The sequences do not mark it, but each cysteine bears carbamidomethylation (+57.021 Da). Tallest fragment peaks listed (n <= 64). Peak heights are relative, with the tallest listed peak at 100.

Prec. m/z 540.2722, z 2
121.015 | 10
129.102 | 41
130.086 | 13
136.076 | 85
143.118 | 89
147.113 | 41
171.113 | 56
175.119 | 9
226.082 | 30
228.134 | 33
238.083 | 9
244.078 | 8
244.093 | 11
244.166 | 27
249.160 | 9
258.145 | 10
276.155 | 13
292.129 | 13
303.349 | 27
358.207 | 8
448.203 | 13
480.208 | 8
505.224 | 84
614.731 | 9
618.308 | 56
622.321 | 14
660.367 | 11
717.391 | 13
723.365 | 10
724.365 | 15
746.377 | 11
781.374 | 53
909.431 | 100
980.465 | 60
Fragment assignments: 147.113 [y1] | 276.155 [y2] | 448.203 [y4] | 505.224 [y5] | 618.308 [y6] | 781.374 [y7] | 909.431 [y9] | 980.465 [y10] | 171.113 [b2] | 228.134 [b3] | 129.102 [y1-H2O] | 130.086 [y1-NH3] | 258.145 [y2-H2O] | 143.118 [a2] | 292.129 [int. GAY] | 136.076 [imm(Y)]
Potential peptides:
- VAGAYLGGDEK	99%
Theoretical neutral mass: 1078.5295 Da
Mass error: +0.3 ppm
Intensity explained: 76%
Order not shown by the fragments: G8-D9

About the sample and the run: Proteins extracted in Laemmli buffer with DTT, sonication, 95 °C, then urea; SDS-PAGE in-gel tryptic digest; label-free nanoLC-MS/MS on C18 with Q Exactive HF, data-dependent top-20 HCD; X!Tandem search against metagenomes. The sample: organism: microbial mat metagenome (Epsilon- and Gammaproteobacteria); material: filamentous microbial biofilm; setting: shallow-water marine gas vent, about 3 m depth; extract: total protein, Laemmli buffer and urea, in-gel trypsin digest; method: label-free nanoLC-MS/MS, C18, Q Exactive HF, data-dependent acquisition. Digested with trypsin.